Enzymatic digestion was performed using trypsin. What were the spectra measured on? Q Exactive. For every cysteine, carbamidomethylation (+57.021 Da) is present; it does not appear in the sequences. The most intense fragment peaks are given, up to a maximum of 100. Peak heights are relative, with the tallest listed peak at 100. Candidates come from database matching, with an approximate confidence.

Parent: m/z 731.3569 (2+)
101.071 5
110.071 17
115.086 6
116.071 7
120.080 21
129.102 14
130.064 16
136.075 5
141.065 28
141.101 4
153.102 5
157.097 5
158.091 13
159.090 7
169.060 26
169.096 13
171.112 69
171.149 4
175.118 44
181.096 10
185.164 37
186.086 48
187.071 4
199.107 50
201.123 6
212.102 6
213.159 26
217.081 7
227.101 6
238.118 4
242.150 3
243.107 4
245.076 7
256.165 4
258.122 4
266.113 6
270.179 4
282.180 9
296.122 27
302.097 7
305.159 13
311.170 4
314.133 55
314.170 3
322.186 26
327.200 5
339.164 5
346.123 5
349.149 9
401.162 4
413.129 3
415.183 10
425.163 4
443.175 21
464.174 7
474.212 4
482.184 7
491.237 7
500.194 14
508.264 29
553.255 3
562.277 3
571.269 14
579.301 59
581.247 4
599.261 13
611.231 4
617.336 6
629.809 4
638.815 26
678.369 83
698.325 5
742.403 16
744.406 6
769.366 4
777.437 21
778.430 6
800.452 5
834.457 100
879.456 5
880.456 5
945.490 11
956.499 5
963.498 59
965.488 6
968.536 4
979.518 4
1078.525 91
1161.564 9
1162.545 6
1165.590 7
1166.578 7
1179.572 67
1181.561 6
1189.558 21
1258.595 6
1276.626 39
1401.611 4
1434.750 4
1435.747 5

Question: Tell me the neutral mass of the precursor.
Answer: 1460.699 Da, the result of (m/z minus 1.00728) times 2.

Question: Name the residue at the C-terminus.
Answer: Residue: arginine (R).

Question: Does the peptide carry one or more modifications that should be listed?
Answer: No modification to report.

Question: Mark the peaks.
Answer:
m/z 175.118: y1
m/z 322.186: y2
m/z 508.264: y3
m/z 579.301: y4
m/z 678.369: y5
m/z 777.437: y6
m/z 834.457: y7
m/z 963.498: y8
m/z 1078.525: y9
m/z 1179.572: y10
m/z 1276.626: y11
m/z 638.815: y11^2
m/z 186.086: b2
m/z 305.159: y2-NH3
m/z 491.237: y3-NH3
m/z 562.277: y4-NH3
m/z 945.490: y8-H2O
m/z 1161.564: y10-H2O
m/z 1162.545: y10-NH3
m/z 629.809: y11-H2O^2
m/z 169.060: b2-NH3
m/z 266.113: b3-NH3
m/z 482.184: b5-NH3
m/z 611.231: b6-NH3
m/z 158.091: a2
m/z 129.102: int. GV-CO
m/z 157.097: int. GV
m/z 171.112: int. VA
m/z 181.096: int. PT-H2O
m/z 187.071: int. EG
m/z 199.107: int. PT
m/z 212.102: int. NP
m/z 217.081: int. TD
m/z 245.076: int. DE
m/z 256.165: int. GVV
m/z 258.122: int. AW
m/z 270.179: int. VVA
m/z 296.122: int. PTD-H2O
m/z 302.097: int. DEG
m/z 314.133: int. PTD
m/z 327.200: int. GVVA
m/z 346.123: int. TDE
m/z 401.162: int. DEGV
m/z 443.175: int. PTDE
m/z 500.194: int. PTDEG
m/z 599.261: int. PTDEGV
m/z 120.080: imm(F)
m/z 159.090: imm(W)

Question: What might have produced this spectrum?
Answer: ANPTDEGVVAWFR, 99%